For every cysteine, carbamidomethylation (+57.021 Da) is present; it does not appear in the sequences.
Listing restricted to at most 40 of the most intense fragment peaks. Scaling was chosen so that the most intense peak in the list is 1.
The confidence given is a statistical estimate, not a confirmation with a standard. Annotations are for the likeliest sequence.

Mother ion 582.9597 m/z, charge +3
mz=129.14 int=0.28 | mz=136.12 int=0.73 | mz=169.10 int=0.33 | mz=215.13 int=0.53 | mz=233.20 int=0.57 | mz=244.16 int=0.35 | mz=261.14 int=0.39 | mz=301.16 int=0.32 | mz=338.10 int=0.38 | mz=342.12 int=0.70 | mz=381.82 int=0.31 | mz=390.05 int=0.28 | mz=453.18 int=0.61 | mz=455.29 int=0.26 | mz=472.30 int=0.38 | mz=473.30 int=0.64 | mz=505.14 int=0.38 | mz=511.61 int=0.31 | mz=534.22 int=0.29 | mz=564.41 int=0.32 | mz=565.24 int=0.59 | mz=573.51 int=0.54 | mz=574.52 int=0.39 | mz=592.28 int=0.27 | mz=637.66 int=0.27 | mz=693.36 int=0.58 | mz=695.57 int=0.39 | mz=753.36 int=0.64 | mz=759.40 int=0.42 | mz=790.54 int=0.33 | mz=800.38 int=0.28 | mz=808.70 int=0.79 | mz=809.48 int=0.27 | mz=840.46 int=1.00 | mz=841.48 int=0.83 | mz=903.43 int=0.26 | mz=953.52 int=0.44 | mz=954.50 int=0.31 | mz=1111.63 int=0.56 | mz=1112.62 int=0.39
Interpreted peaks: 244.16 = y2 | 301.16 = y3 | 592.28 = y5 | 693.36 = y6 | 840.46 = y7 | 953.52 = y8 | 1111.63 = y10 | 637.66 = y11²⁺ | 695.57 = y12²⁺ | 753.36 = y13²⁺ | 473.30 = b4 | 129.14 = y1-H2O | 455.29 = b4-H2O | 215.13 = a2 | 136.12 = imm(Y) | 954.50 = y8 isotope | 1112.62 = y10 isotope
Proposed sequence: [Formyl]-LTDDYGTIFTYKGPK
How sure: 85%
Alternative assignments: other, 15%
Modifications: formylation on the N-terminus; Calculated monoisotopic mass: 1745.8512 Da; Explained intensity: 44%; Measured neutral mass: 1745.857 Da

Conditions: Taxon: Sus scrofa domesticus. Sample details: strain: Duroc; material: seminal plasma extracellular vesicles; method: nano-LC C18, Orbitrap Fusion Lumos, positive mode, data-dependent acquisition. Enzyme used for proteolysis: trypsin. Spectra were acquired by HCD fragmentation. The fragment scans are low resolution (about ±0.5 m/z).